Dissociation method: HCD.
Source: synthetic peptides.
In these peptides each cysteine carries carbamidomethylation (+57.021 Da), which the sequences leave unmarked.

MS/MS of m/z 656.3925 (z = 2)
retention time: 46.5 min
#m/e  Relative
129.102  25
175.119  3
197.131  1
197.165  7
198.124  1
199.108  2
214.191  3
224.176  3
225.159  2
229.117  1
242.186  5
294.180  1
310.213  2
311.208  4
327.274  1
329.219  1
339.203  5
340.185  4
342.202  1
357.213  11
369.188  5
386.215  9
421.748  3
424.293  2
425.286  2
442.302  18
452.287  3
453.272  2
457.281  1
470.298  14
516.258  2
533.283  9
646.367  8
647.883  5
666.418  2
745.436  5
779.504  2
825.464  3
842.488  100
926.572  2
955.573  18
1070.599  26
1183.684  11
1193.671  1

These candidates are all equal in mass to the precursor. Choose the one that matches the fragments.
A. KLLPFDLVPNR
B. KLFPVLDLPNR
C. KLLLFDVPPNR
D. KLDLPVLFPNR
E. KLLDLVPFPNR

D; KLDLPVLFPNR.

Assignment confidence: 0.99
Peak annotations: 175.119 [y1] | 214.191 [a2] | 224.176 [b2-H2O] | 225.159 [b2-NH3] | 229.117 [internal LD] | 242.186 [b2] | 310.213 [internal LPV] | 329.219 [a3] | 339.203 [b3-H2O] | 340.185 [b3-NH3] | 342.202 [internal LDL] | 357.213 [b3] | 369.188 [y3-NH3] | 386.215 [y3] | 421.748 [y7²⁺] | 442.302 [a4] | 452.287 [b4-H2O] | 453.272 [b4-NH3] | 457.281 [internal PVLF] | 470.298 [b4] | 516.258 [y4-NH3] | 533.283 [y4] | 646.367 [y5] | 647.883 [p-NH3²⁺] | 666.418 [b6] | 745.436 [y6] | 779.504 [b7] | 825.464 [y7-NH3] | 842.488 [y7] | 926.572 [b8] | 955.573 [y8] | 1070.599 [y9] | 1183.684 [y10]